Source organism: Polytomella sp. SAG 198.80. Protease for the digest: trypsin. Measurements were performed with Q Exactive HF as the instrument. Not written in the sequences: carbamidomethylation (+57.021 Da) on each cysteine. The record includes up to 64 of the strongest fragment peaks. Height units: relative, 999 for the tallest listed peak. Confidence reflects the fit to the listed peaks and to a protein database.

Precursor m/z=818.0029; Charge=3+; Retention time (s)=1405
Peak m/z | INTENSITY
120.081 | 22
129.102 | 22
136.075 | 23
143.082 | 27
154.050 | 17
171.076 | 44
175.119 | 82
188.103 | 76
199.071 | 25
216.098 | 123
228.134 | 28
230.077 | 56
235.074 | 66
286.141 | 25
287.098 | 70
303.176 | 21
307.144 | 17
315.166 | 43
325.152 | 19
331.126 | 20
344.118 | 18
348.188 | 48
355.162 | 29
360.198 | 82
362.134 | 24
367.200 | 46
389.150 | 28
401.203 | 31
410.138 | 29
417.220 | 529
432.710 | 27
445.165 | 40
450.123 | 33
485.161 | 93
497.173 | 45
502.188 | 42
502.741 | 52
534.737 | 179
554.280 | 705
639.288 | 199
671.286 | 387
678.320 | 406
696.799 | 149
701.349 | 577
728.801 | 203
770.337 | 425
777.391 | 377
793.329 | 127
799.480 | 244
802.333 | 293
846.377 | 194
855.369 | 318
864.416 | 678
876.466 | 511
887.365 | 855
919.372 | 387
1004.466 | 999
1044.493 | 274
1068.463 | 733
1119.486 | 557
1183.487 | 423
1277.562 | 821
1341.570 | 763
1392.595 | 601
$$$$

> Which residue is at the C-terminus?
The residue is arginine (R).

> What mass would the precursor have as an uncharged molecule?
2450.987 Da, the result of (m/z minus 1.00728) times 3.

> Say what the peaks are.
y1 175.119 | y2 303.176 | y3 360.198 | y4 417.220 | y5 554.280 | y6 701.349 | y7 864.416 | y7 2+ 432.710 | y9 1068.463 | y9 2+ 534.737 | y10 1183.487 | y12 1341.570 | y12 2+ 671.286 | y13 2+ 728.801 | y14 2+ 802.333 | y16 2+ 919.372 | b2 216.098 | b4 445.165 | b5 502.188 | y9-CH4SO 1004.466 | y9-CH4SO 2+ 502.741 | y12-CH4SO 1277.562 | y12-CH4SO 2+ 639.288 | y13-CH4SO 1392.595 | y13-CH4SO 2+ 696.799 | y14-CH4SO 2+ 770.337 | y14-H2O 2+ 793.329 | y16-CH4SO 2+ 887.365 | b2-NH3 199.071 | b5-NH3 485.161 | a2 188.103 | ND internal 230.077 | SM[Oxidation] internal 235.074 | DGI internal 286.141 | NDG internal 287.098 | TND internal 331.126 | M[Oxidation]FD internal 410.138 | SM[Oxidation]FD internal 497.173 | imm. F 120.081 | imm. Y 136.075

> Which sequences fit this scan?
NTNDGISM[Oxidation]FDGTDGM[Oxidation]YFHGGQR (confident, 99%)

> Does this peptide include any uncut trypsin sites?
Missed sites: 0.